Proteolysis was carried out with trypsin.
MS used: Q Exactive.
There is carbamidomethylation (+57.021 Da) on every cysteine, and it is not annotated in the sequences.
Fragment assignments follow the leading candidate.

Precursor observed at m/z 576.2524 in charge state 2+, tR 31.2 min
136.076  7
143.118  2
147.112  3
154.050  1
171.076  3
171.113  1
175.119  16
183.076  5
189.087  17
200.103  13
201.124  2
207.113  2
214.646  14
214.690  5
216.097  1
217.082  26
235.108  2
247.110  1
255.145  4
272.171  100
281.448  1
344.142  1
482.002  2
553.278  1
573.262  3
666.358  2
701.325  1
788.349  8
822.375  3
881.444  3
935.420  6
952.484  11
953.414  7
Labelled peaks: {"y1": 175.119, "y2": 272.171, "y5": 573.262, "y6": 701.325, "y7": 788.349, "y8": 935.420, "b2": 217.082, "y2-NH3": 255.145, "a2": 189.087, "int FS-CO": 207.113, "int SQ": 216.097, "int FS": 235.108}
Peptide call: SEFSQDADPR (0.99)
Mods: none
Chemical formula: C47H70N14O20
Calculated mass: 1150.4891 Da
Share of listed intensity explained: 68%
Bond coverage: 6 of 9
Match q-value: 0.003
Neutral mass: 1150.490 Da
Peptide ends: one end was not made by the enzyme
Order taken from the database: S1-E2, D6-D8